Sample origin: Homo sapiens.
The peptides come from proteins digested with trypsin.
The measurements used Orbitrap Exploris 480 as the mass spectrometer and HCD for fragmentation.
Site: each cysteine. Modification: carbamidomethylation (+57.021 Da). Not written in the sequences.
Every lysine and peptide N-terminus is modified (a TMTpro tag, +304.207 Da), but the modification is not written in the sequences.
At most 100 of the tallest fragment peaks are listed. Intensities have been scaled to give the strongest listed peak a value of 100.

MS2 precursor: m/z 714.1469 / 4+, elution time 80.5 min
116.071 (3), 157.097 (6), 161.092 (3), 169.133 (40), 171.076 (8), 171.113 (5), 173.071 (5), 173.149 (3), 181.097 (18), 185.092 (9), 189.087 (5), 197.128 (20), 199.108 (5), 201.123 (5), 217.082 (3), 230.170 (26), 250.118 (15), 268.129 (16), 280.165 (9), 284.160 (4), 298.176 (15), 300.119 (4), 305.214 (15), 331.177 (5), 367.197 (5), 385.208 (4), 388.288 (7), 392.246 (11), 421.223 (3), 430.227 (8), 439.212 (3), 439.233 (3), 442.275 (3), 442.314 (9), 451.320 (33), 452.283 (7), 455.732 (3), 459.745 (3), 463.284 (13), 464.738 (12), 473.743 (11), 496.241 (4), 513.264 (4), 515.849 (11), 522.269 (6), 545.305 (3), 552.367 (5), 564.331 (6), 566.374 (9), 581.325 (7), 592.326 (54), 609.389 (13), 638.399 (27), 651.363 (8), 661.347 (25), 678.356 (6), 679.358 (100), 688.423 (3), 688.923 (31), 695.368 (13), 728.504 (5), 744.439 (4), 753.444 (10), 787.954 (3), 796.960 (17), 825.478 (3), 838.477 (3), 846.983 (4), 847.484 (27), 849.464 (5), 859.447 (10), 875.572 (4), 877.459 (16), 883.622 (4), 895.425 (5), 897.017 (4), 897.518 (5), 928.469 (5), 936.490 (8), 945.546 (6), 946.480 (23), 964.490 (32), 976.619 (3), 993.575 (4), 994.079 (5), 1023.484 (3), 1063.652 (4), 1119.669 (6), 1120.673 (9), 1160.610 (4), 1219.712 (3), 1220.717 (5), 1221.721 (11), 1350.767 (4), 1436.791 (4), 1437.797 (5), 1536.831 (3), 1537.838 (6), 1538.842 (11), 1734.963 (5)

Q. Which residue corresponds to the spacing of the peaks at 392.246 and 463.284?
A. Observed difference: 71.038. Matching residue: alanine (A). Residue mass: 71.037.

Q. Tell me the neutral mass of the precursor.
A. 2852.558 Da; that is (m/z − 1.00728) times 4.

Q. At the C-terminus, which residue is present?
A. Lysine, K.

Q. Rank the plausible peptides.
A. SAESPTSPVTSETGSTFKK (99%)

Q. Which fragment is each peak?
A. {"internal-SP-CO": 157.097, "internal-TS-CO": 161.092, "internal-PV-CO": 169.133, "internal-TS-H2O": 171.076, "internal-PT-CO": 171.113, "internal-PT-H2O": 181.097, "internal-SP": 185.092, "internal-TS": 189.087, "internal-PV": 197.128, "internal-PT": 199.108, "internal-VT": 201.123, "internal-ES": 217.082, "internal-PVT-H2O": 280.165, "internal-SPV": 284.160, "internal-PVT": 298.176, "tag ion": 305.214, "internal-TSPV": 385.208, "b1": 392.246, "y2(2+)": 442.314, "y1": 451.320, "b2": 463.284, "y3(2+)": 515.849, "a3": 564.331, "y4(2+)": 566.374, "b3": 592.326, "y6(2+)": 638.399, "a4": 651.363, "b4-H2O": 661.347, "b4": 679.358, "y7(2+)": 688.923, "y8-H2O(2+)": 744.439, "y8(2+)": 753.444, "y9-H2O(2+)": 787.954, "y9(2+)": 796.960, "y10-H2O(2+)": 838.477, "y10(2+)": 847.484, "a6": 849.464, "b6-H2O": 859.447, "b6": 877.459, "y2": 883.622, "y11(2+)": 897.017, "y11(2+) iso1": 897.518, "a7": 936.490, "y12(2+)": 945.546, "b7-H2O": 946.480, "b7": 964.490, "b9": 1160.610}

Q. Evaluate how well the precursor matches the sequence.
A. With a calculated m/z of 714.1470, the error comes to -0.1 ppm.

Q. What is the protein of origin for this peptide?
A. A-kinase anchor protein 12 (AKAP12, Q02952), residues 280 to 298.